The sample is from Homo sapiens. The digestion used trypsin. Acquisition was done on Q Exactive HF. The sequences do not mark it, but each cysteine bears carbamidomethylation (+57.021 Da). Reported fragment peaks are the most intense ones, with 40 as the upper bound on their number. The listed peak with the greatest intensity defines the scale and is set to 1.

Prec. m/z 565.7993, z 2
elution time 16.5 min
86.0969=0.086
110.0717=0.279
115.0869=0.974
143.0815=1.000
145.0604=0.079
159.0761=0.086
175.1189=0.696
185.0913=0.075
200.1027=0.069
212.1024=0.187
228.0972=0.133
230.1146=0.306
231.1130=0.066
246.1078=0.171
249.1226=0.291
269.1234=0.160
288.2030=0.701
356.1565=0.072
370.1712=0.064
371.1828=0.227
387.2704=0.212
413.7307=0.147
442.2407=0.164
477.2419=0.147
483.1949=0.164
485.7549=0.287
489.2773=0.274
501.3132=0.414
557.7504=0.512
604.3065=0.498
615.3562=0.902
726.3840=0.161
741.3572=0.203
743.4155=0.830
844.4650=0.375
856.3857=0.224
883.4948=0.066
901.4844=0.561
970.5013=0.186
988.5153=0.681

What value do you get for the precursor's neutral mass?
Evaluating 2 × (m/z − 1.00728) gives 1129.584 Da.

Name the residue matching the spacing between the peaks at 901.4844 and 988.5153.
The residue matching the gap of 87.0309 is serine (S), residue mass 87.0320.

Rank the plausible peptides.
AASGTQNNVLR, 0.99

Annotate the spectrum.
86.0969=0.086 imm. L/I
110.0717=0.279 n/a
115.0869=0.974 a2
143.0815=1.000 b2
145.0604=0.079 internal SG
159.0761=0.086 internal AS
175.1189=0.696 y1
185.0913=0.075 n/a
200.1027=0.069 n/a
212.1024=0.187 b3-H2O
228.0972=0.133 internal SGT-H2O
230.1146=0.306 b3
231.1130=0.066 n/a
246.1078=0.171 internal SGT
249.1226=0.291 n/a
269.1234=0.160 b4-H2O
288.2030=0.701 y2
356.1565=0.072 n/a
370.1712=0.064 b5-H2O
371.1828=0.227 n/a
387.2704=0.212 y3
413.7307=0.147 y7-H2O++
442.2407=0.164 y8-H2O++
477.2419=0.147 n/a
483.1949=0.164 n/a
485.7549=0.287 y9-H2O++
489.2773=0.274 n/a
501.3132=0.414 y4
557.7504=0.512 n/a
604.3065=0.498 n/a
615.3562=0.902 y5
726.3840=0.161 y6-NH3
741.3572=0.203 n/a
743.4155=0.830 y6
844.4650=0.375 y7
856.3857=0.224 n/a
883.4948=0.066 n/a
901.4844=0.561 y8
970.5013=0.186 y9-H2O
988.5153=0.681 y9

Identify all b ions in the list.
b2 and b3.

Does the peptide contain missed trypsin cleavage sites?
Missed cleavages: none.

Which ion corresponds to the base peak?
The m/z 143.0815 peak is b2, meaning the first 2 residues (AA), charge 1+.

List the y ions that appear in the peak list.
y1, y2, y3, y4, y5, y6, y7, y8 and y9.